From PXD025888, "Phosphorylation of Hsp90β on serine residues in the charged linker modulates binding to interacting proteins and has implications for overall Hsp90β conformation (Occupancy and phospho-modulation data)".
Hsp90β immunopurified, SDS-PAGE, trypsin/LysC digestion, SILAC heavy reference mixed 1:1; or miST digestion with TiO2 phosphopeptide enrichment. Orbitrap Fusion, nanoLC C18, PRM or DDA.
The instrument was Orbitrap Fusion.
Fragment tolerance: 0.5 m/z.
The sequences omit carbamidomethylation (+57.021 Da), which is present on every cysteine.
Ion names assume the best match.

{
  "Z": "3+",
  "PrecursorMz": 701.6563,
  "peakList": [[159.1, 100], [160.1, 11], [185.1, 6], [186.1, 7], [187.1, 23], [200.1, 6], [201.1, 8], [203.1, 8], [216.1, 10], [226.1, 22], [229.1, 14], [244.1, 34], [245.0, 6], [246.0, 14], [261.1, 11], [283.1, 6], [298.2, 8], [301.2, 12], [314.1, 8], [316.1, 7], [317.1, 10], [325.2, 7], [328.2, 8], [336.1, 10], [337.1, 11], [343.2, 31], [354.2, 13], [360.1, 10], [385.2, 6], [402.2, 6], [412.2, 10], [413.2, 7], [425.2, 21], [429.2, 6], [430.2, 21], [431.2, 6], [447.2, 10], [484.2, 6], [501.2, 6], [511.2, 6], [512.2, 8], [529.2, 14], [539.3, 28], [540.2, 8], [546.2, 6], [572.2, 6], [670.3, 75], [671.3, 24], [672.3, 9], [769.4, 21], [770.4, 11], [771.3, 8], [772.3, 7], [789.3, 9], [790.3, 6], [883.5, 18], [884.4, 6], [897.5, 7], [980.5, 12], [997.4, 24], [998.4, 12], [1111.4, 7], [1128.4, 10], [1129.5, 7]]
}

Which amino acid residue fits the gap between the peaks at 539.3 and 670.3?
It works out to 131.0, which fits methionine (M) (residue mass 131.0).

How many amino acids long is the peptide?
18 residues in total.

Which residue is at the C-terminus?
That is lysine (K).

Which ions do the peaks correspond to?
159.1 (imm(W)); 670.3 (y6); 539.3 (y5); 671.3 (y6 13C); 997.4 (y9); 187.1 (b2); 226.1 (y2); 425.2 (y4); 430.2 (b4); 769.4 (y7); 883.5 (y8); 529.2 (b5); 354.2 (y3); 980.5 (y9-NH3); 301.2 (b3); 998.4 (y9 13C); 337.1 (y3-NH3); 770.4 (y7 13C); 336.1 (y3-H2O or y6++); 412.2 (b4-H2O); 1128.4 (y10); 789.3 (b7); 540.2 (y5 13C); 512.2 (b5-NH3); 1129.5 (y10 13C); 431.2 (b4 13C); 402.2 (a4); 501.2 (a5); 385.2 (y7++); 283.1 (b3-H2O); 884.4 (y8 13C); 511.2 (b5-H2O)

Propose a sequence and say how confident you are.
SVNEVMEWMNNVMNAQAK[Label:13C(6)15N(2)] (prob. 0.99)

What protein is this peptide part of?
Heat shock protein 105 kDa (HSPH1, Q92598), residues 754 to 771.

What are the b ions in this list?
b2, b3, b4, b5 and b7.

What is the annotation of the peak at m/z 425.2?
The ion at m/z 425.2 is y4, corresponding to the last 4 residues (AQAK), charge 1+.